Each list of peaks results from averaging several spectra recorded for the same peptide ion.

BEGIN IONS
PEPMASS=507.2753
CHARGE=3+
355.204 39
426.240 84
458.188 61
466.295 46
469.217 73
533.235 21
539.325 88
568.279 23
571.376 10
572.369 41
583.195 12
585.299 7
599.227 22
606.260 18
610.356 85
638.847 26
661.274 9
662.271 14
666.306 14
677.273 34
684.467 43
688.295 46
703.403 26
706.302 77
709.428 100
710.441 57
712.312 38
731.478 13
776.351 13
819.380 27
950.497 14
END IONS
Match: ENPEELVVALAHAK
P(correct): 99%
Modifications: none
Bonds covered: 8 of 13
Interpreted peaks:
y3 +HAK: 355.204
y4 +A: 426.240
y5 +L: 539.325
y6 +A: 610.356
y7 +V: 709.428
y12²⁺: 638.847
b5: 599.227
b6 +L: 712.312
int PEEL: 469.217
y7 13C: 710.441

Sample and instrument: Derived from Zea mays. The technique used to fragment the peptides was CID.